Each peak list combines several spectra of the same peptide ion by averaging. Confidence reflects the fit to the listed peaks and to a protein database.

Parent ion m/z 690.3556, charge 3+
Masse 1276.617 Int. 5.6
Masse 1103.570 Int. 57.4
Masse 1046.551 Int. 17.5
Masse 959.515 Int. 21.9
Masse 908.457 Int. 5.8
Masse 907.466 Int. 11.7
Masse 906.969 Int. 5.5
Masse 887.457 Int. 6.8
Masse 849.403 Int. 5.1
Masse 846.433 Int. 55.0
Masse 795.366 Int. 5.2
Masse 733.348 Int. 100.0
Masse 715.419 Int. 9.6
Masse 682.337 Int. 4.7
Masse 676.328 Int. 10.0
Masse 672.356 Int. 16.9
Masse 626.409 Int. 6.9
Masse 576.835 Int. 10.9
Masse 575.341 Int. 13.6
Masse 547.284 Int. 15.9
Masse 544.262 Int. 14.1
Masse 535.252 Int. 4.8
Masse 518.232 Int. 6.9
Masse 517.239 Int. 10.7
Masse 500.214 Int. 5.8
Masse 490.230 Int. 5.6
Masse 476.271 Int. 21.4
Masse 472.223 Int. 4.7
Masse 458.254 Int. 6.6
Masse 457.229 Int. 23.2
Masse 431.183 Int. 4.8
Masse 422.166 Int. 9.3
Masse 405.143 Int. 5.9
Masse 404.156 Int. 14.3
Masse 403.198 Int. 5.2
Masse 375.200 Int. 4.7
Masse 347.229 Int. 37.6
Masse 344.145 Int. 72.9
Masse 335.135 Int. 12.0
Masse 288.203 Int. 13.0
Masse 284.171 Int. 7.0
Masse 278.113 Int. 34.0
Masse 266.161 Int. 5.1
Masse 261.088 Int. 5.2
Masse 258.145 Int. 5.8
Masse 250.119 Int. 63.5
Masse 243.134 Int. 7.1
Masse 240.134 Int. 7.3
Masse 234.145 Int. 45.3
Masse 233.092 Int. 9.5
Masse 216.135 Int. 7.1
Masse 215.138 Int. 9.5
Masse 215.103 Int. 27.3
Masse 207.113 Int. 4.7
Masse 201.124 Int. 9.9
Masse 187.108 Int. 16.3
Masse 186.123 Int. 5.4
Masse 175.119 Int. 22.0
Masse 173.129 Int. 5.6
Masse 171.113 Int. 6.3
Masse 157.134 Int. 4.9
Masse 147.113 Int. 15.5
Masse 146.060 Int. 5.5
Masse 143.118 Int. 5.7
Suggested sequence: NYVRRNYGSLIGEATAER
Est. probability: 99%
Modifications: none
Chemical formula: C88H141N29O29
Matched intensity: 50%
Bonds covered: 10 of 17
Order taken from the database: N1-Y2, V3-Y7, A14-T15, A16-E17
Peaks accounted for: 143.118 is int(IG-CO) | 171.113 is int(IG) | 173.129 is int(SL-CO) | 175.119 is y1 | 201.124 is int(SL) | 240.134 is int(GSL-H2O) | 250.119 is a2 | 258.145 is int(GSL) | 261.088 is b2-NH3 | 278.113 is b2 | 335.135 is int(NYG) | 375.200 is y3 | 422.166 is int(NYGS) | 547.284 is y5 | 575.341 is int(YVRR) | 672.356 is b5-NH3 | 676.328 is y6 | 733.348 is y7 | 846.433 is y8 | 959.515 is y9 | 1046.551 is y10 | 1103.570 is y11

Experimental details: Biological source: Escherichia coli. Fragment ions were generated by HCD.